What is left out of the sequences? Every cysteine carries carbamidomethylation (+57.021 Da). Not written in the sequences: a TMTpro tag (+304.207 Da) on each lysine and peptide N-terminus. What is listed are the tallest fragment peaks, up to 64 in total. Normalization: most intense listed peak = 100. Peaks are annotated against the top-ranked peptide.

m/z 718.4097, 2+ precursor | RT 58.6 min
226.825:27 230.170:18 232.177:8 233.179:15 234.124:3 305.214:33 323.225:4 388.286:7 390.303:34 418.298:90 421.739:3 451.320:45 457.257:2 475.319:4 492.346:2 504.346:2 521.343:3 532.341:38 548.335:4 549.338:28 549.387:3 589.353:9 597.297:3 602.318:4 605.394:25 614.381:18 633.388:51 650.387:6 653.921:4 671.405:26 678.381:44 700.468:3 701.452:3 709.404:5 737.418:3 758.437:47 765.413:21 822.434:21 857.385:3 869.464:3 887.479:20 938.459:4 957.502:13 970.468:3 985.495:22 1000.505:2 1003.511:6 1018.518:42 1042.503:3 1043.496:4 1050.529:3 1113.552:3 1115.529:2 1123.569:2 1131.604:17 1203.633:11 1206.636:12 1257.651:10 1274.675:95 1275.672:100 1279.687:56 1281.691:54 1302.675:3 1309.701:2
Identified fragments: y1 451.32, y2 614.38, y3 671.41, y4 758.44, y5 887.48, y6 1018.52, b1 418.30, b2 549.34, b3 678.38, b4 765.41, b5 822.43, b6 985.50, y5-H2O 869.46, y6-H2O 1000.51, a1 390.30, a2 521.34, a3 650.39, a4 737.42, a6 957.50, prec-H2O^2 709.40, intact tag 305.21
Potential peptides:
* LMESGYK (0.99)
Modified residues: only the fixed ones
Formula: C52[13C]14H108N10[15N]4O18S
Monoisotopic mass: 1434.8038 Da
Explained intensity: 45%
Bond coverage: 6 of 6
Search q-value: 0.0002
Source protein: Uncharacterized protein (Bd0827, Q6MPM1)
Position in protein: 58-64
Order not fixed by the main ion series: none

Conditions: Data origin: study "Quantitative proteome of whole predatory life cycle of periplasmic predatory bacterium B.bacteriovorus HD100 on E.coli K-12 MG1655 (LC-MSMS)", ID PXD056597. Species: Bdellovibrio bacteriovorus HD100. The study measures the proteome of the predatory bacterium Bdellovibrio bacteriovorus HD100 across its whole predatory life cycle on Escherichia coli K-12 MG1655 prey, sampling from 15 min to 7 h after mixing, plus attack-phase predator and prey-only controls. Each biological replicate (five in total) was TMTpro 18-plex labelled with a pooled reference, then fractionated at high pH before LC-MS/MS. Sample conditions: strain: HD100 and K-12 MG1655; material: cell pellet; genotype: wild type; medium: Ca/HEPES buffer. Proteolysis was carried out with trypsin. For these measurements the instrument was Orbitrap Fusion Lumos.